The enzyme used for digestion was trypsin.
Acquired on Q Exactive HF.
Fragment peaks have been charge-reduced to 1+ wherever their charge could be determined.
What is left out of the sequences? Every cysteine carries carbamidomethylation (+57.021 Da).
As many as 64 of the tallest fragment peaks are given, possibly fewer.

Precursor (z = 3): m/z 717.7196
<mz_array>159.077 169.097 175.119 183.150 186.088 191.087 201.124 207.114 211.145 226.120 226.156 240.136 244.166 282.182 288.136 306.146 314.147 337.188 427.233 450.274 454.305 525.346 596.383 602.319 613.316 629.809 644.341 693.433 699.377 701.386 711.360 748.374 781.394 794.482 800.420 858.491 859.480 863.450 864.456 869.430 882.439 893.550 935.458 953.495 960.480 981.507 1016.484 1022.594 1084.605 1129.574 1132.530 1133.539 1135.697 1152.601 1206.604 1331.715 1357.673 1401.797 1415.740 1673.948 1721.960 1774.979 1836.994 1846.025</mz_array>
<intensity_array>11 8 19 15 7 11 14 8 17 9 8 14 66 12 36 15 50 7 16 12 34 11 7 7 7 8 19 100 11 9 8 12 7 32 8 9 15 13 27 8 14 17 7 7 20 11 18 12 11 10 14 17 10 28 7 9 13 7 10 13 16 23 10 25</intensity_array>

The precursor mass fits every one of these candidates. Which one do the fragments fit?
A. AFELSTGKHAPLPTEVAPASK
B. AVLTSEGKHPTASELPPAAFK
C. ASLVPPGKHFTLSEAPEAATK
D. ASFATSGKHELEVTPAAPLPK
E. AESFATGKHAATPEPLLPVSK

D

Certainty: secure
Peaks accounted for: 244.166 (y2) | 454.305 (y4) | 525.346 (y5) | 596.383 (y6) | 693.433 (y7) | 794.482 (y8) | 893.550 (y9) | 1022.594 (y10) | 1401.797 (y13) | 701.386 (y13 2+) | 1673.948 (y16) | 1774.979 (y17) | 1846.025 (y18) | 159.077 (b2) | 306.146 (b3) | 1016.484 (b10) | 1129.574 (b11) | 629.809 (b12 2+) | 1357.673 (b13) | 226.156 (y2-H2O) | 288.136 (b3-H2O) | 869.430 (b9-H2O) | 169.097 (internal PA) | 183.150 (internal PL-CO) | 201.124 (internal VT) | 211.145 (internal PL) | 240.136 (internal PAA) | 282.182 (internal APL) | 337.188 (internal PAAP) | 450.274 (internal PAAPL)